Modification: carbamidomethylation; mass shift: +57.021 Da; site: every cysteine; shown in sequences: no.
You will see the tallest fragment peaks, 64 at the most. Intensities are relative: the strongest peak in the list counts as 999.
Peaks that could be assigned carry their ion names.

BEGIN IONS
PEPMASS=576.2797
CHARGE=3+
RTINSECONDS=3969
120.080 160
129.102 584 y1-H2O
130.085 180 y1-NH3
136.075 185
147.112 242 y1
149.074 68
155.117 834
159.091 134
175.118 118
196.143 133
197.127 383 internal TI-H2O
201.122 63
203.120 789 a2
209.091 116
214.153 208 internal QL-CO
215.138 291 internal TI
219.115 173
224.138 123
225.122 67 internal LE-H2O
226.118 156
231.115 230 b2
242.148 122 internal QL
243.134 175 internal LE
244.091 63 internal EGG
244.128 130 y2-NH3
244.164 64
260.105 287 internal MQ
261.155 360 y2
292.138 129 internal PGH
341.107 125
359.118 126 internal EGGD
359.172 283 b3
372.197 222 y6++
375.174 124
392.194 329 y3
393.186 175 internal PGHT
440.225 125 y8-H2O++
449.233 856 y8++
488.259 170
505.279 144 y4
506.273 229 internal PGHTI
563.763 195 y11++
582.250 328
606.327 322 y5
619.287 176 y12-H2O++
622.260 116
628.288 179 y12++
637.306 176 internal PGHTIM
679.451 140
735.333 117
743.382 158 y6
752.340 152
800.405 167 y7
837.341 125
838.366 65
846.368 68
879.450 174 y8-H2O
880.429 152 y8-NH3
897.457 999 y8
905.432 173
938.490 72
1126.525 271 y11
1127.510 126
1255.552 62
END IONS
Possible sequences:
1. VMQLEGGDPGHTIMNK - high
Modified residues: none
Molecular formula: C72H119N21O24S2
Monoisotopic mass: 1725.8178 Da
Bonds covered: 12 of 15
Taxon: Mytilus edulis
Observed mass: 1725.817 Da
Residues the ladder does not order: V1-M2, G6-D8

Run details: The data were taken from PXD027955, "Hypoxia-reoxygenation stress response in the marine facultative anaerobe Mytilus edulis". Derived from Mytilus edulis. Protein cleavage by trypsin. Instrument for these spectra: Q Exactive.